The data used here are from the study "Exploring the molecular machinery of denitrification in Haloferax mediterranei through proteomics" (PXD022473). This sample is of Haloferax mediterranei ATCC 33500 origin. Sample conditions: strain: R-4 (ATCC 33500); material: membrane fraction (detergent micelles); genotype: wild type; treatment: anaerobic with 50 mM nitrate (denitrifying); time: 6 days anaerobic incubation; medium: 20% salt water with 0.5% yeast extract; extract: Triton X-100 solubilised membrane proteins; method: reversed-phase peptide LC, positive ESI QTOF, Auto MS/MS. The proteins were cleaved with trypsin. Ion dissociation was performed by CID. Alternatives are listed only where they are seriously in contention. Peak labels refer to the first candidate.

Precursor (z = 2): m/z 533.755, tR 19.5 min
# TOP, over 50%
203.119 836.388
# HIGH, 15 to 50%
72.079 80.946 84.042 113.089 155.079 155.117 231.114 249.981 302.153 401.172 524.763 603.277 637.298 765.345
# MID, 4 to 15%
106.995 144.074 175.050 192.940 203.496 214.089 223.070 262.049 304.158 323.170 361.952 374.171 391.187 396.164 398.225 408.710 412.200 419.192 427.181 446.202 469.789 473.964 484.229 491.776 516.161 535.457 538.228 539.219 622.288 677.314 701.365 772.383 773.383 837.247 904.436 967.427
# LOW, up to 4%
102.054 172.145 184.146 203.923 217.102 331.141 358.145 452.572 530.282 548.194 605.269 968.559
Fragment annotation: 304.16 is y2; 391.19 is y3; 538.23 is y4; 637.30 is y5; 765.35 is y6; 836.39 is y7; 967.43 is y8; 484.23 is y8 2+; 231.11 is b2; 302.15 is b3; 374.17 is y3-NH3; 412.20 is b4-H2O; 203.12 is a2; 331.14 is MAQ internal; 446.20 is AQVM[Oxidation] internal; 72.08 is Imm-V; 102.05 is Imm-E
Peptide call: VMAQVM[Oxidation]SER (near certain)
Modifications: oxidation on M6
Cleavages seen: 7 of 8